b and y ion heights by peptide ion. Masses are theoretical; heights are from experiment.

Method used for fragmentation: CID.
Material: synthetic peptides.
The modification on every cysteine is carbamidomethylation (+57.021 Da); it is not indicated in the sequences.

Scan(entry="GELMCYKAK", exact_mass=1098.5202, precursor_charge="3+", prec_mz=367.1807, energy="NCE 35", ions=[(147.113,1,"y1"),(187.071,19,"b2"),(218.150,1,"y2"),(255.158,1,"y4++"),(300.155,4,"b3"),(335.173,2,"y5++"),(346.245,1,"y3"),(400.693,21,"y6++"),(431.196,1,"b4"),(457.235,100,"y7++"),(477.215,1,"b8++"),(509.308,1,"y4"),(521.757,1,"y8++"),(591.227,1,"b5"),(669.339,1,"y5"),(800.379,1,"y6")])

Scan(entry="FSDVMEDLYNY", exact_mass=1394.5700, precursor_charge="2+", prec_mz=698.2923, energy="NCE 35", ions=[(235.108,4,"b2"),(296.124,31,"y2"),(350.135,14,"b3"),(449.203,25,"b4"),(459.187,39,"y3"),(572.271,27,"y4"),(580.244,50,"b5"),(687.298,100,"y5"),(709.286,49,"b6"),(816.341,39,"y6"),(824.313,29,"b7"),(937.397,60,"b8"),(947.382,41,"y7"),(1046.450,2,"y8"),(1100.460,66,"b9"),(1161.477,4,"y9"),(1214.503,68,"b10")])

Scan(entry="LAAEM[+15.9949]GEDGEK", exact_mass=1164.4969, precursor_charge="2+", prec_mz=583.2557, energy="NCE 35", ions=[(185.128,14,"b2"),(256.166,8,"b3"),(276.155,2,"y2"),(289.127,1,"y5++"),(333.177,15,"y3"),(385.208,10,"b4"),(391.155,5,"y7++"),(448.204,13,"y4"),(455.677,6,"y8++"),(491.195,100,"y9++"),(526.714,25,"y10++"),(532.244,15,"b5"),(577.246,3,"y5"),(589.265,1,"b6"),(634.268,43,"y6"),(718.308,7,"b7"),(781.303,51,"y7"),(833.335,13,"b8"),(890.356,1,"b9"),(910.346,33,"y8"),(981.383,87,"y9"),(1019.399,11,"b10"),(1052.420,11,"y10")])

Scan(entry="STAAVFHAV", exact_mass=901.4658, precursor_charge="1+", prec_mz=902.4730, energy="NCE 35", ions=[(260.124,1,"b3"),(326.182,12,"y3"),(331.161,1,"b4"),(430.230,2,"b5"),(473.251,16,"y4"),(572.319,6,"y5"),(577.298,3,"b6"),(643.356,6,"y6"),(714.357,55,"b7"),(714.393,55,"y7"),(785.394,100,"b8"),(815.441,1,"y8")])

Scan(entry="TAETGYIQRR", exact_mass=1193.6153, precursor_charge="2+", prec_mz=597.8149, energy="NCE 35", ions=[(173.092,2,"b2"),(175.119,5,"y1"),(302.135,3,"b3"),(331.220,3,"y2"),(368.217,4,"y5++"),(396.727,7,"y6++"),(403.182,3,"b4"),(447.251,100,"y7++"),(459.279,3,"y3"),(460.204,4,"b5"),(511.773,10,"y8++"),(547.291,12,"y9++"),(572.363,13,"y4"),(623.267,3,"b6"),(735.426,3,"y5"),(736.351,4,"b7"),(792.448,5,"y6"),(864.410,1,"b8"),(893.495,3,"y7"),(1020.511,21,"b9"),(1022.538,2,"y8"),(1093.575,1,"y9")])

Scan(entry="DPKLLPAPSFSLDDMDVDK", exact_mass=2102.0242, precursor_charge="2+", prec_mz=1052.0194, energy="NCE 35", ions=[(341.182,1,"b3"),(361.208,1,"y3"),(454.266,1,"b4"),(460.266,1,"b9++"),(476.235,1,"y4"),(519.226,1,"y9++"),(533.800,1,"b10++"),(567.350,6,"b5"),(577.316,1,"b11++"),(607.276,2,"y5"),(633.858,1,"b12++"),(636.277,1,"y11++"),(664.403,1,"b6"),(684.803,1,"y12++"),(691.372,1,"b13++"),(720.322,1,"y13++"),(722.303,2,"y6"),(735.440,1,"b7"),(814.405,1,"b15++"),(825.390,1,"y15++"),(832.493,1,"b8"),(837.329,1,"y7"),(871.919,1,"b16++"),(881.932,1,"y16++"),(919.525,1,"b9"),(921.453,6,"b17++"),(945.979,6,"y17++"),(978.967,1,"b18++"),(994.506,100,"y18++"),(1037.446,2,"y9"),(1066.593,1,"b10"),(1153.625,1,"b11"),(1184.514,1,"y10"),(1266.709,1,"b12"),(1271.546,3,"y11"),(1368.599,4,"y12"),(1381.736,2,"b13"),(1439.636,1,"y13"),(1496.763,1,"b14"),(1536.689,21,"y14"),(1627.804,1,"b15"),(1649.773,3,"y15"),(1742.831,1,"b16"),(1762.857,1,"y16"),(1841.899,1,"b17"),(1890.952,1,"y17"),(1956.926,1,"b18")])

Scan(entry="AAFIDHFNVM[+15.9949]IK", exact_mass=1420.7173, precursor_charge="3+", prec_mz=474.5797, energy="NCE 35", ions=[(143.081,25,"b2"),(147.113,1,"y1"),(204.120,1,"y3++"),(260.197,1,"y2"),(290.150,19,"b3"),(310.675,1,"y5++"),(328.164,1,"b6++"),(384.210,3,"y6++"),(401.698,1,"b7++"),(403.234,9,"b4"),(407.232,2,"y3"),(452.739,10,"y7++"),(458.719,4,"b8++"),(506.301,3,"y4"),(510.253,75,"y8++"),(518.261,1,"b5"),(566.795,100,"y9++"),(581.771,1,"b10++"),(620.344,3,"y5"),(638.313,1,"b11++"),(655.320,2,"b6"),(675.847,31,"y11++"),(767.412,2,"y6"),(802.388,1,"b7"),(904.471,1,"y7"),(916.431,1,"b8"),(1015.500,1,"b9"),(1019.498,1,"y8"),(1162.535,1,"b10")])

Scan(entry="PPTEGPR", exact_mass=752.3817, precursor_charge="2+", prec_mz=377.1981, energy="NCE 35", ions=[(175.119,27,"y1"),(195.113,8,"b2"),(272.172,26,"y2"),(280.145,9,"y5++"),(296.160,5,"b3"),(328.672,100,"y6++"),(425.203,15,"b4"),(458.236,31,"y4"),(482.225,18,"b5"),(559.283,21,"y5"),(579.277,4,"b6"),(656.336,43,"y6")])

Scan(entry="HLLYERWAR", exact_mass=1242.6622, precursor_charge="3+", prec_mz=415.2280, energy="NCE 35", ions=[(175.119,4,"y1"),(216.621,1,"y3++"),(246.156,2,"y2"),(251.150,27,"b2"),(294.672,16,"y4++"),(328.674,1,"b5++"),(359.193,1,"y5++"),(364.234,2,"b3"),(406.724,12,"b6++"),(432.235,5,"y3"),(440.725,8,"y6++"),(497.267,71,"y7++"),(499.764,1,"b7++"),(527.298,3,"b4"),(535.283,3,"b8++"),(553.809,100,"y8++"),(588.336,13,"y4"),(656.340,3,"b5"),(717.379,1,"y5"),(812.441,1,"b6"),(880.442,1,"y6")])

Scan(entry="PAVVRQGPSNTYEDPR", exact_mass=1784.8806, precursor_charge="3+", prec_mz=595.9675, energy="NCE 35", ions=[(169.097,1,"b2"),(175.119,1,"y1"),(194.103,1,"y3++"),(262.171,1,"b5++"),(268.166,1,"b3"),(272.172,24,"y2"),(326.200,1,"b6++"),(340.156,1,"y5++"),(354.711,1,"b7++"),(367.234,1,"b4"),(387.199,1,"y3"),(390.680,1,"y6++"),(403.238,1,"b8++"),(446.754,1,"b9++"),(447.701,1,"y7++"),(491.217,1,"y8++"),(503.775,1,"b10++"),(516.241,1,"y4"),(523.335,1,"b5"),(554.299,1,"b11++"),(568.254,2,"y10++"),(632.284,1,"y11++"),(635.831,1,"b12++"),(651.394,1,"b6"),(679.305,1,"y5"),(700.352,1,"b13++"),(708.415,1,"b7"),(710.334,1,"y12++"),(757.865,100,"b14++"),(759.868,2,"y13++"),(780.352,1,"y6"),(805.468,1,"b8"),(806.392,1,"b15++"),(809.403,4,"y14++"),(844.921,1,"y15++"),(892.500,1,"b9"),(894.395,1,"y7"),(981.427,1,"y8"),(1006.543,1,"b10"),(1078.480,1,"y9"),(1107.591,1,"b11"),(1135.501,1,"y10"),(1263.560,1,"y11"),(1270.654,1,"b12"),(1399.696,1,"b13"),(1419.661,1,"y12")])

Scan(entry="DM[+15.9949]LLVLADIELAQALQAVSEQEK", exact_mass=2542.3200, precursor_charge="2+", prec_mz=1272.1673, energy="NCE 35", ions=[(376.154,2,"b3"),(404.214,5,"y3"),(489.238,3,"b4"),(533.257,8,"y4"),(588.306,12,"b5"),(615.820,1,"y11++"),(620.289,100,"y5"),(651.338,1,"y12++"),(701.390,12,"b6"),(707.880,1,"y13++"),(719.357,23,"y6"),(772.402,16,"y14++"),(772.427,16,"b7"),(790.394,56,"y7"),(828.944,2,"y15++"),(886.457,2,"y16++"),(887.454,9,"b8"),(918.453,57,"y8"),(921.976,1,"y17++"),(978.518,1,"y18++"),(1000.538,22,"b9"),(1031.537,52,"y9"),(1084.594,6,"y20++"),(1102.574,78,"y10"),(1129.581,30,"b10"),(1141.136,5,"y21++"),(1214.654,11,"y22++"),(1230.632,95,"y11"),(1242.665,44,"b11"),(1301.670,70,"y12"),(1313.702,49,"b12"),(1414.754,34,"y13"),(1441.761,17,"b13"),(1512.798,53,"b14"),(1543.796,43,"y14"),(1625.882,48,"b15"),(1656.880,11,"y15"),(1753.940,21,"b16"),(1771.907,18,"y16"),(1824.978,23,"b17"),(1842.944,16,"y17"),(1924.046,71,"b18"),(1956.028,15,"y18")])